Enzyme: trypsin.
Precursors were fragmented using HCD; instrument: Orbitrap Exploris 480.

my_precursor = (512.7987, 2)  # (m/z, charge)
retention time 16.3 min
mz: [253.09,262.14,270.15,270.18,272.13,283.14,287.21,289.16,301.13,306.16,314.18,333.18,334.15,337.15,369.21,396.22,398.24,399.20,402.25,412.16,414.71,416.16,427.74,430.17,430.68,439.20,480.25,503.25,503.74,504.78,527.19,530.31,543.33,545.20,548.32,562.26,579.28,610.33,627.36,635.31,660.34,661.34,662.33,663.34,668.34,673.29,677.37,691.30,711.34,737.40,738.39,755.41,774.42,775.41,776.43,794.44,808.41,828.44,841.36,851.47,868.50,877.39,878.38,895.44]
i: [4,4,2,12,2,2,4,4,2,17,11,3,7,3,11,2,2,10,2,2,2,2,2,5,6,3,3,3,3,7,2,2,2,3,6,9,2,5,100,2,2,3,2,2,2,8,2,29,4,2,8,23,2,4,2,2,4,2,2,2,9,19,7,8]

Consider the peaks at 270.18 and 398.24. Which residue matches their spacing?
With a residue mass of 128.06, glutamine (Q) matches the gap of 128.06.

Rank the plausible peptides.
GVIQPQINR (confidence 99%)

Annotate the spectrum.
270.18	b3
272.13	y2-NH3
289.16	y2
314.18	y5 2+
398.24	b4
402.25	y3
530.31	y4
610.33	y5-NH3
627.36	y5
738.39	y6-NH3
755.41	y6
851.47	y7-NH3
868.50	y7

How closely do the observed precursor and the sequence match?
Calculation gives m/z 512.7985, hence an error of +0.3 ppm.

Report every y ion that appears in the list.
y2, y3, y4, y5, y6 and y7.

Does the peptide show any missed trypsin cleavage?
It has none.

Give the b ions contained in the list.
b3 and b4.